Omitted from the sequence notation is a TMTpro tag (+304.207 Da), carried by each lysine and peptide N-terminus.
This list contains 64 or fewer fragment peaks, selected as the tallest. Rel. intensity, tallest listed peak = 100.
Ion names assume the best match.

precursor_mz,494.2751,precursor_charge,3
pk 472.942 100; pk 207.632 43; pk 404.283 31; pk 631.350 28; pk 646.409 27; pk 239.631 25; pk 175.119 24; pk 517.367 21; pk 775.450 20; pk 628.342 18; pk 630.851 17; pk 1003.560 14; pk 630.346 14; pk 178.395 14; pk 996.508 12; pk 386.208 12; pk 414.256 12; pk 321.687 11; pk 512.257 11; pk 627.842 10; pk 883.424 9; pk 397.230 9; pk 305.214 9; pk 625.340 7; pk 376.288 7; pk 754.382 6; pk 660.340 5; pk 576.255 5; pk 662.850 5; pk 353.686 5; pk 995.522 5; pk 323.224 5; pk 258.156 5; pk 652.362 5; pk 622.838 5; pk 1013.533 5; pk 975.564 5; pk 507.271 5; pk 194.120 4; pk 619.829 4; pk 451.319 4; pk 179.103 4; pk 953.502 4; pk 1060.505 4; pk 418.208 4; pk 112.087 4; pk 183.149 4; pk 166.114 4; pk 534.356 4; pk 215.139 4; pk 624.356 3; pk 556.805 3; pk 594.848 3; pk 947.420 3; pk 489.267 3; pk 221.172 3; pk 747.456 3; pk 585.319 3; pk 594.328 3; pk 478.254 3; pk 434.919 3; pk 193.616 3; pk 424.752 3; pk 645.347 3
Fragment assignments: 112.087 imm R-17 | 166.114 y2(2+) | 175.119 y1 | 207.632 y3-64(2+) | 239.631 y3(2+) | 305.214 tag ion | 321.687 y5-64(2+) | 353.686 y5(2+) | 376.288 a1 | 386.208 y6-64(2+) | 404.283 b1 | 414.256 y3-64 | 418.208 y6(2+) | 472.942 prec-64(3+) | 478.254 y3 | 517.367 b2 | 576.255 y4-17 | 646.409 b3 | 747.456 a4 | 775.450 b4 | 947.420 y7-17 | 975.564 a6 | 1003.560 b6 | 1013.533 y8-64 | 1060.505 y8-17
ID: VLEELDM[Oxidation]RR
Confidence: 99%
Mods: oxidation on M7 | Molecular formula: C56[13C]7H110N16[15N]2O20S | Monoisotopic mass: 1479.8040 Da | Explained intensity: 60% | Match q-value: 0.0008 | Species: Saccharomyces cerevisiae | Residues whose order the peaks leave open: L5-D6

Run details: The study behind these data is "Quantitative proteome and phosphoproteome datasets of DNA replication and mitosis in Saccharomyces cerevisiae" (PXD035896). Source organism: Saccharomyces cerevisiae. Conditions of this sample: strain: W303; material: cells; genotype: wild type; medium: YEPD (yeast extract, peptone, glucose); method: TMT isobaric labelling. Enzyme used for proteolysis: trypsin. Fragmentation type: HCD.